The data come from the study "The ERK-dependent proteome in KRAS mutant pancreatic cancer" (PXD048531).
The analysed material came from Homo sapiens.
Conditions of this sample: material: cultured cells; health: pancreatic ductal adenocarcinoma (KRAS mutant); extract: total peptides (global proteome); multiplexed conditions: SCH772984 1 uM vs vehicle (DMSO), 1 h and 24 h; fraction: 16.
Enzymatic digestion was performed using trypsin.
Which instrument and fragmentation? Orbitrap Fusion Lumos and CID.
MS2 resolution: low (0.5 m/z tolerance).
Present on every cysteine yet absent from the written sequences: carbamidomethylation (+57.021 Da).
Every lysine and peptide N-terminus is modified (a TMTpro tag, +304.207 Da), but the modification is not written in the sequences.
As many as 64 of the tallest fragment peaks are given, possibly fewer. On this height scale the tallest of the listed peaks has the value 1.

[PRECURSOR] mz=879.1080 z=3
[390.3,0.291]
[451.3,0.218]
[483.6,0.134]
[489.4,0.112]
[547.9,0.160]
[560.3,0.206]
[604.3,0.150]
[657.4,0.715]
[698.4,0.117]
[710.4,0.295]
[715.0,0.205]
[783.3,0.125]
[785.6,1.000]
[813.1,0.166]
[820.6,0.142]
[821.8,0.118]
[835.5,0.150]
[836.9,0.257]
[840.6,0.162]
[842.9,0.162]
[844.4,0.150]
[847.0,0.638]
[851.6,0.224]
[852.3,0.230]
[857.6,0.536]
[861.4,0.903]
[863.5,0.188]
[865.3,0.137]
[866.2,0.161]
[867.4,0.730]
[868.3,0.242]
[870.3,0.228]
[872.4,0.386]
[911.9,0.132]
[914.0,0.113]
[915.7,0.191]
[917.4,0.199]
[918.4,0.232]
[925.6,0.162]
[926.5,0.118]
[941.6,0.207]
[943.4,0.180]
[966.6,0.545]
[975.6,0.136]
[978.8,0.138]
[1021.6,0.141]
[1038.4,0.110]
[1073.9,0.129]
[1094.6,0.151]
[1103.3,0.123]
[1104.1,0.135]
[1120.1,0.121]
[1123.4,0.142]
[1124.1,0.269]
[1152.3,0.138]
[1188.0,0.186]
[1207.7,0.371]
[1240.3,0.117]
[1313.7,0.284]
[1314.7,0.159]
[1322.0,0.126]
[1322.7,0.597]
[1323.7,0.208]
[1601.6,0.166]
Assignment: DGADGFVQLDPLCASPGAAVGASR
Reliability: 99%
Error: -0.4 ppm; Share of listed intensity explained: 46%; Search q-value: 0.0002; Species: Homo sapiens
Peaks accounted for:
[390.3,0.291] "y4"
[451.3,0.218] "n/a"
[483.6,0.134] "n/a"
[489.4,0.112] "y5"
[547.9,0.160] "n/a"
[560.3,0.206] "y6"
[604.3,0.150] "n/a"
[657.4,0.715] "y14^2"
[698.4,0.117] "n/a"
[710.4,0.295] "n/a"
[715.0,0.205] "y15^2"
[783.3,0.125] "n/a"
[785.6,1.000] "y9"
[813.1,0.166] "n/a"
[820.6,0.142] "n/a"
[821.8,0.118] "n/a"
[835.5,0.150] "y17^2"
[836.9,0.257] "n/a"
[840.6,0.162] "n/a"
[842.9,0.162] "n/a"
[844.4,0.150] "n/a"
[847.0,0.638] "b13^2"
[851.6,0.224] "n/a"
[852.3,0.230] "n/a"
[857.6,0.536] "n/a"
[861.4,0.903] "n/a"
[863.5,0.188] "n/a"
[865.3,0.137] "n/a"
[866.2,0.161] "n/a"
[867.4,0.730] "b6"
[868.3,0.242] "b6 isotope"
[870.3,0.228] "n/a"
[872.4,0.386] "y10"
[911.9,0.132] "n/a"
[914.0,0.113] "n/a"
[915.7,0.191] "n/a"
[917.4,0.199] "n/a"
[918.4,0.232] "n/a"
[925.6,0.162] "n/a"
[926.5,0.118] "n/a"
[941.6,0.207] "n/a"
[943.4,0.180] "n/a"
[966.6,0.545] "b7"
[975.6,0.136] "n/a"
[978.8,0.138] "n/a"
[1021.6,0.141] "n/a"
[1038.4,0.110] "n/a"
[1073.9,0.129] "b19^2"
[1094.6,0.151] "b8"
[1103.3,0.123] "n/a"
[1104.1,0.135] "n/a"
[1120.1,0.121] "n/a"
[1123.4,0.142] "n/a"
[1124.1,0.269] "n/a"
[1152.3,0.138] "b21^2"
[1188.0,0.186] "n/a"
[1207.7,0.371] "b9"
[1240.3,0.117] "n/a"
[1313.7,0.284] "y14"
[1314.7,0.159] "y14 isotope"
[1322.0,0.126] "n/a"
[1322.7,0.597] "b10"
[1323.7,0.208] "b10 isotope"
[1601.6,0.166] "n/a"